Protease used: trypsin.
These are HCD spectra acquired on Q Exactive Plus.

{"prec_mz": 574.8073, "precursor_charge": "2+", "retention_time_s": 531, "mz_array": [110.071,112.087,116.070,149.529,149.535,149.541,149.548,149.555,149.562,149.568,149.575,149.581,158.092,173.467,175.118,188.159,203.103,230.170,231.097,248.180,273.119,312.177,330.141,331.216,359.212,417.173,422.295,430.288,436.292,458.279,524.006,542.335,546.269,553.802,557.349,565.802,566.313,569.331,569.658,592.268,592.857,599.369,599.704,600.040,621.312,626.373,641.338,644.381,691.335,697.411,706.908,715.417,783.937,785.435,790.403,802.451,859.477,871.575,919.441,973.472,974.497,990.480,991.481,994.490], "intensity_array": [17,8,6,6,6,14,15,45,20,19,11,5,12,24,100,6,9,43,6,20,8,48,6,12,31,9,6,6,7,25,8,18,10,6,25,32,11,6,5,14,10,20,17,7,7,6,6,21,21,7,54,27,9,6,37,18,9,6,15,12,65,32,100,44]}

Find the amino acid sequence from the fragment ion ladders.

The 2+ precursor at m/z 574.8073 corresponds to a neutral mass of 1147.600 Da.

From the C-terminus, the y series, with water plus one proton (19.018) as its origin:
y1 175.118: +156.100 = R
y(n) 592.268: +417.150 = an unresolved gap
y(n) 691.335: +99.067 = V
y(n) 790.403: +99.068 = V
Delta mass, final y ion to intact peptide (MH+): 358.20 = E with the terminal +229.16

b series, N-terminal residue first, counted from a proton (1.007):
b1 359.212: +358.205 = E with the terminal +229.16
b2 458.279: +99.067 = V
b3 557.349: +99.070 = V
b4 644.381: +87.032 = S
b5 715.417: +71.036 = A
b6 802.451: +87.034 = S
b7 859.477: +57.026 = G
b8 974.497: +115.020 = D
From the end of the b ladder to the whole peptide (MH+, less water): 156.10 = R

Result: (+229.16)-EVVSASGDR, 1147.604 Da (calculated).

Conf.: confident, 99%
Peaks accounted for:
112.087 → imm R-17
158.092 → y(1)-17
175.118 → y(1)
230.170 → whole tag
273.119 → y(2)-17
330.141 → y(3)-17
331.216 → a(1)
359.212 → b(1)
417.173 → y(4)-17
430.288 → a(2)
458.279 → b(2)
557.349 → b(3)
565.802 → p-18^2
592.268 → y(6)
626.373 → b(4)-18
644.381 → b(4)
691.335 → y(7)
697.411 → b(5)-18
715.417 → b(5)
790.403 → y(8)
802.451 → b(6)
859.477 → b(7)
974.497 → b(8)